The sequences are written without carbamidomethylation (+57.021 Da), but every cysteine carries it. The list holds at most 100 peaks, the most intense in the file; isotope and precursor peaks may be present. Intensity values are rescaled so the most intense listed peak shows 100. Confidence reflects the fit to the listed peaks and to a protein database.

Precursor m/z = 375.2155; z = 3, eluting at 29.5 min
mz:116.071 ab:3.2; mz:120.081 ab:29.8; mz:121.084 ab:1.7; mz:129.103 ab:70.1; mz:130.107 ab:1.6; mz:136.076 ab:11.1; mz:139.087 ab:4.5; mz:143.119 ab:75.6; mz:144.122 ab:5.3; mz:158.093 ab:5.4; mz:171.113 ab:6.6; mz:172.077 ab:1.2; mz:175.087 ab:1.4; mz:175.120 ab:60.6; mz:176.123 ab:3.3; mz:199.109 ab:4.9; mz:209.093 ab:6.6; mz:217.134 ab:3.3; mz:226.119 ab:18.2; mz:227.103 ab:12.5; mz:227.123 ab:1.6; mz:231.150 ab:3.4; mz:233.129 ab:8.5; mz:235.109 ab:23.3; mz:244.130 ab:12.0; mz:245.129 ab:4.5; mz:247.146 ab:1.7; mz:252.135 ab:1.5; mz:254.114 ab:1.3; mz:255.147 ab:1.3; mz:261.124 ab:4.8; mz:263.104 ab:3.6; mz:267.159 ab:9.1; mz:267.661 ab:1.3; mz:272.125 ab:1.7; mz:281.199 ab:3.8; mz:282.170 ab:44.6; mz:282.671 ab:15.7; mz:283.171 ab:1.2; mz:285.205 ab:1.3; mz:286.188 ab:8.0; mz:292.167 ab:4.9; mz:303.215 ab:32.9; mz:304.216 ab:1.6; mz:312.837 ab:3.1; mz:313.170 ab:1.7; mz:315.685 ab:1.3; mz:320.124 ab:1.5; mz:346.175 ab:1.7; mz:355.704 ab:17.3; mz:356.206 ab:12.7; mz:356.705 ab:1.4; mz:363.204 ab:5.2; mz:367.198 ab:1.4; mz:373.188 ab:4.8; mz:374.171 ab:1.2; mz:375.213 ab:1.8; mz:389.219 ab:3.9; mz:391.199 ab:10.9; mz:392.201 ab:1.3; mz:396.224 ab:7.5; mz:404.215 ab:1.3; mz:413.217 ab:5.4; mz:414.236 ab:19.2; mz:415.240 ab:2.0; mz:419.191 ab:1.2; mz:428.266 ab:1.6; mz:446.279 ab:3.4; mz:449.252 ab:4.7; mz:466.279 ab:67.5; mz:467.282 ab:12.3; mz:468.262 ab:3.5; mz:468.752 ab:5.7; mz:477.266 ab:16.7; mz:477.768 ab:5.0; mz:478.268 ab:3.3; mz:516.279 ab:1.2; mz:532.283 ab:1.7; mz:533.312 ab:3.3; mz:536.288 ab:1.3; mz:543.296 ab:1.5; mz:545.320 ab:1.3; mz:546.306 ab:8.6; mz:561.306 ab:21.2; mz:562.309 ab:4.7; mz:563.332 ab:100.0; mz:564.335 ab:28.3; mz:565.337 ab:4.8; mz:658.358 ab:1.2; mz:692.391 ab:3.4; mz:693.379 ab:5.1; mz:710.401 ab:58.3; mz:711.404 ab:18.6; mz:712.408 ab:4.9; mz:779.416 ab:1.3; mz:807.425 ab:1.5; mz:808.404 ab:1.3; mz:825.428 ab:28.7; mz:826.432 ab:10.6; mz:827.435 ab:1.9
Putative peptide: GLKDFPYKR
Match probability: 99%
Modifications: none | Calculated mass: 1122.6186 Da | Error: +5.4 ppm | Share of listed intensity explained: 83% | Bond coverage: 8 of 8 | Species: Homo sapiens | Order not fixed by the main ion series: none
Fragment annotation: 175.120 [y1], 303.215 [y2], 466.279 [y3], 563.332 [y4], 282.170 [y4++], 710.401 [y5], 355.704 [y5++], 825.428 [y6], 413.217 [y6++], 477.266 [y7++], 356.206 [y8+++], 171.113 [b2], 414.236 [b4], 561.306 [b5], 658.358 [b6], 158.093 [y1-NH3], 285.205 [y2-H2O], 286.188 [y2-NH3], 449.252 [y3-NH3], 545.320 [y4-H2O], 546.306 [y4-NH3], 693.379 [y5-NH3], 807.425 [y6-H2O], 808.404 [y6-NH3], 404.215 [y6-H2O++], 468.262 [y7-H2O++], 468.752 [y7-NH3++], 281.199 [b3-H2O], 396.224 [b4-H2O], 199.109 [b4-NH3++], 543.296 [b5-H2O], 143.119 [a2], 533.312 [a5], 375.213 [precursor+++], 217.134 [int. FP-CO], 233.129 [int. PY-CO], 235.109 [int. DF-CO], 244.130 [int. KD], 245.129 [int. FP], 261.124 [int. PY], 263.104 [int. DF], 292.167 [int. YK], 389.219 [int. PYK], 391.199 [int. KDF], 536.288 [int. FPYK], 120.081 [imm(F)], 136.076 [imm(Y)], 121.084 [imm(F) iso1], 144.122 [a2 iso1], 176.123 [y1 iso1], 282.671 [y4++ iso1], 283.171 [y4++ iso2], 304.216 [y2 iso1], 392.201 [int. KDF iso1], 415.240 [b4 iso1], 467.282 [y3 iso1], 477.768 [y7++ iso1], 478.268 [y7++ iso2], 562.309 [b5 iso1], 564.335 [y4 iso1], 565.337 [y4 iso2], 711.404 [y5 iso1], 712.408 [y5 iso2], 826.432 [y6 iso1], 827.435 [y6 iso2]

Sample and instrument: Sample source (organism): Homo sapiens. The proteins underwent trypsin digestion. Dissociation method: HCD.